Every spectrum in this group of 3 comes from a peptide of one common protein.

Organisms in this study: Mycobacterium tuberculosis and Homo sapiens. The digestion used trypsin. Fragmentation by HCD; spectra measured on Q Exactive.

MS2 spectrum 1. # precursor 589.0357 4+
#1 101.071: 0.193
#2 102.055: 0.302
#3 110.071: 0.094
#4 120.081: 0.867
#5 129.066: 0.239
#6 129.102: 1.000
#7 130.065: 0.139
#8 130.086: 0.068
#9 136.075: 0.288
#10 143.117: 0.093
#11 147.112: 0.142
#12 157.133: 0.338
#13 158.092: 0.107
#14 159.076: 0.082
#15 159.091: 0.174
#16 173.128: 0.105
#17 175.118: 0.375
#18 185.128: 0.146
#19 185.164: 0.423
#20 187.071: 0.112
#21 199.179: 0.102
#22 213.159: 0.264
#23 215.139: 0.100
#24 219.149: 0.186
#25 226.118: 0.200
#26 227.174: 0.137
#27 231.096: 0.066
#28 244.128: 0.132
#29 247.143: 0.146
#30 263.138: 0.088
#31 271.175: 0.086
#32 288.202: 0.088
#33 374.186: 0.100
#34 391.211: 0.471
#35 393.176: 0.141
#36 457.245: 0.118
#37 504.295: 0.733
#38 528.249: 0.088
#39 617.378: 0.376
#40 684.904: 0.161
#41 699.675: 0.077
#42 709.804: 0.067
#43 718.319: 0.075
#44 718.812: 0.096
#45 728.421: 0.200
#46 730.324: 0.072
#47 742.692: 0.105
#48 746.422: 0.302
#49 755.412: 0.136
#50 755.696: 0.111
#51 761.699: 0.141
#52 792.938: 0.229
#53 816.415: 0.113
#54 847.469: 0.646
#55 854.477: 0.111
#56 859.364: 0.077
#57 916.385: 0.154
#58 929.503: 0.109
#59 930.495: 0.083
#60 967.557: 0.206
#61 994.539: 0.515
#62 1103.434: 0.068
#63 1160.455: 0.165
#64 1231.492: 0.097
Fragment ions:
y1 175.118
y2 288.202
y3 391.211
y4 504.295
y5 617.378
y6 746.422
y7 847.469
y8 994.539
b2 129.066
b5 528.249
b11 1231.492
y1-17 158.092
y2-17 271.175
y3-17 374.186
a2 101.071
int GT 159.076
int GE 187.071
int IL-28 199.179
int IL 227.174
int TE 231.096
int DK 244.128
Imm-E 102.055
Imm-F 120.081
Imm-W 159.091
Best match: AGENRWGTDEDKFTEILCLR [99%]

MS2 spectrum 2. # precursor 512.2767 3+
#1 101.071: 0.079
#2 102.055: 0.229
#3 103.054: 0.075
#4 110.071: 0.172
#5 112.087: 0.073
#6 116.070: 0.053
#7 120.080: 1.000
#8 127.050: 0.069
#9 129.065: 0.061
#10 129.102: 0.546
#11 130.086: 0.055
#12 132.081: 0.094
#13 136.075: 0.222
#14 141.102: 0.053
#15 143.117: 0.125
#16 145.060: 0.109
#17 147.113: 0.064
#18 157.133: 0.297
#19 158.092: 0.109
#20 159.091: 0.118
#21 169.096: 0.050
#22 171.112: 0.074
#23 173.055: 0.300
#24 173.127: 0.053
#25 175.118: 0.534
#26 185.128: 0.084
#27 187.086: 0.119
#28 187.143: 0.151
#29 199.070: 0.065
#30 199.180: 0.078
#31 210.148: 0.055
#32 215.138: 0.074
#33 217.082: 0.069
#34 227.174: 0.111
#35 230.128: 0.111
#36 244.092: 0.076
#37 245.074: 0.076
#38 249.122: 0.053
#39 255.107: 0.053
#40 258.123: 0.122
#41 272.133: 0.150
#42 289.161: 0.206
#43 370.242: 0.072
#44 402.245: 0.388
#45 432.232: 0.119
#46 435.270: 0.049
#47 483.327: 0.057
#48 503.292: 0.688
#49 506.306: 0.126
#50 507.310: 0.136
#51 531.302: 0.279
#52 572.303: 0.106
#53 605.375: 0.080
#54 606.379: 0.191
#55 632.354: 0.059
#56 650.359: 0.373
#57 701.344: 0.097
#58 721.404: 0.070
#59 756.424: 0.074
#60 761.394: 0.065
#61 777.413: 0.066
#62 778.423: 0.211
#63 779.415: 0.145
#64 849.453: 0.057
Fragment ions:
y1 175.118
y2 289.161
y3 402.245
y4 503.292
y5 650.359
b2 185.128
b4 370.242
b5 483.327
b8 756.424
y1-17 158.092
y2-17 272.133
y5-18 632.354
y6-18 761.394
a2 157.133
int GI-28 143.117
int GI 171.112
int TL-28 187.143
int TD-18 199.070
int TL 215.138
int TD 217.082
int DE 245.074
int FT 249.122
Imm-E 102.055
Imm-R-17 112.087
Imm-F 120.080
Best match: ALKGIGTDEFTLNR [99%]
Probable co-eluting peptide: DGAGDVAFIR (2+, m/z 510.76): b2 173.055, b3 244.092, y3 435.270, y4 506.306, y5 605.375

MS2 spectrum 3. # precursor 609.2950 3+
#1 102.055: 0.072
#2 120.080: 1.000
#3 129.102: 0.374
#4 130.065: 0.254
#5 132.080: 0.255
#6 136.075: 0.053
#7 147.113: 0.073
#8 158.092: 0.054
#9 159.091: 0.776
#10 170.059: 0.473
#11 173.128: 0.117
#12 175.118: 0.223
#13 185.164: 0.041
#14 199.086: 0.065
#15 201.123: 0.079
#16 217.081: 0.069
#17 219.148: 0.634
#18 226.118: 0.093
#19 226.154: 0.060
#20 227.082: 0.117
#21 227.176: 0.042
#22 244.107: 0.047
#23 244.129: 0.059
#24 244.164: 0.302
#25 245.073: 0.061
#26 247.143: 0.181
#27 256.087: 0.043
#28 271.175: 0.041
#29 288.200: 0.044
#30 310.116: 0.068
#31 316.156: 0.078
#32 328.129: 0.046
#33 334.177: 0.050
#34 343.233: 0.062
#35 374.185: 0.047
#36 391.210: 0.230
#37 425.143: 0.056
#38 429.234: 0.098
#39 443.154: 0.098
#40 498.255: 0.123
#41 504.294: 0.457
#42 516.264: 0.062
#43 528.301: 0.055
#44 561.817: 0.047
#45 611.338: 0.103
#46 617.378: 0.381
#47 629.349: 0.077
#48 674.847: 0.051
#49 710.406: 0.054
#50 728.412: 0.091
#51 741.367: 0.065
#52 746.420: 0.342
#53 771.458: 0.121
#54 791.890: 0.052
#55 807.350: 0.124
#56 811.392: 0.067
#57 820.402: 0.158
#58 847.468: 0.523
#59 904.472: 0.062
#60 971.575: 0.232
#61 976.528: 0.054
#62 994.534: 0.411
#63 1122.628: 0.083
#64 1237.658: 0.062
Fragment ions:
y1 175.118
y2 288.200
y3 391.210
y4 504.294
y5 617.378
y6 746.420
y7 847.468
y8 994.534
y9 1122.628
y9^2+ 561.817
y10 1237.658
y12^2+ 741.367
y13^2+ 791.890
y14^2+ 820.402
b2 244.107
y1-17 158.092
y2-17 271.175
y3-17 374.185
y6-18 728.412
y8-18 976.528
y11-18^2+ 674.847
y14-18^2+ 811.392
int TD 217.081
int IL 227.176
int DK 244.129
Imm-E 102.055
Imm-F 120.080
Imm-W 159.091
Best match: WGTDEDKFTEILCLR [99%]
Probable co-eluting peptide: FVSISDLLVPK (2+, m/z 609.36): y1 147.113, y2 244.164, b2 247.143, b3 334.177, y3 343.233, y7 771.458, y9 971.575

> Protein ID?
Annexin A3 (ANXA3, P12429, Homo sapiens).

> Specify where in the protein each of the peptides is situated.
AGENRWGTDEDKFTEILCLR (185-204), WGTDEDKFTEILCLR (190-204), ALKGIGTDEFTLNR (261-274).

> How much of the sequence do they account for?
covered=34; length=323 residues; coverage=11%